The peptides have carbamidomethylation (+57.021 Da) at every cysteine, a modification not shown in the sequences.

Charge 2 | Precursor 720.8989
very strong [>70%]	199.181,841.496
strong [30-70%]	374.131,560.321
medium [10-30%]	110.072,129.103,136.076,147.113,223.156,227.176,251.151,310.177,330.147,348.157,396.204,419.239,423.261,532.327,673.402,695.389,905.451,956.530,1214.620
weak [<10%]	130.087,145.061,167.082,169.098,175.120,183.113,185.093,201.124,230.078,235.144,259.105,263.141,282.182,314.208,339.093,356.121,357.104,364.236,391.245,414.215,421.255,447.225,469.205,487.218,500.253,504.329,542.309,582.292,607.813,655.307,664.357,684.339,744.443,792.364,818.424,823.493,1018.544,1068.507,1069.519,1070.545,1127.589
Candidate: LLSGNDPAIHLYK, 99%
Chemical formula: C66H105N17O19 | Calculated mass: 1439.7773 Da | Source protein: KICSTOR complex protein kaptin (KPTN, Q9Y664) | Location: 162-174 | Order taken from the database: G4-N5
Annotation:
y1: 147.113
y2: 310.177
y3: 423.261
y4: 560.321
y5: 673.402
y6: 744.443
y7: 841.496
y7^2+: 421.255
y8: 956.530
y10: 1127.589
y11: 1214.620
y11^2+: 607.813
y12^2+: 664.357
b2: 227.176
b3: 314.208
b10: 1018.544
y1-H2O: 129.103
y1-NH3: 130.087
y4-H2O: 542.309
b6-H2O: 582.292
a2: 199.181
int. SG: 145.061
int. PA: 169.098
int. LS-H2O: 183.113
int. LS: 201.124
int. IH-CO: 223.156
int. ND: 230.078
int. IH: 251.151
int. SGN: 259.105
int. PAI: 282.182
int. IHL: 364.236
int. SGND: 374.131
int. HLY: 414.215
int. PAIH: 419.239
int. PAIHL: 532.327
int. PAIHLY: 695.389
imm. H: 110.072
imm. Y: 136.076

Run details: The specimen is from Homo sapiens. Precursors were fragmented using HCD.